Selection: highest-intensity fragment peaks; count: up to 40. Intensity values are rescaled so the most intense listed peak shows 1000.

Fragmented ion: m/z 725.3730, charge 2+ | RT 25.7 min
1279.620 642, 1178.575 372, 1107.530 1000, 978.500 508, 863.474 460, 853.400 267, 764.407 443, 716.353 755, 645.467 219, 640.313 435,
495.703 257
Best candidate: GLTAEDVNEAFRK - 99%
Modifications: none | Error: +3.8 ppm | Share of listed intensity explained: 86% | Cleavages seen: 6 of 12 | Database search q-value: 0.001 | Order not fixed by the main ion series: G1-L2, N8-K13
Assigned peaks:
1279.620 642 y11, 1178.575 372 y10, 1107.530 1000 y9, 978.500 508 y8, 863.474 460 y7, 853.400 267 ?, 764.407 443 y6, 716.353 755 p-18^2, 645.467 219 ?, 640.313 435 y11^2,
495.703 257 ?

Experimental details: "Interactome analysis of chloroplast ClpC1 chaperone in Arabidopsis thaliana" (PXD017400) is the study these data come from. Species: Arabidopsis thaliana. The sample: material: rosette leaf, StrepTactin affinity eluate. Peptides were produced with trypsin as the protease. Spectrometer: Q Exactive.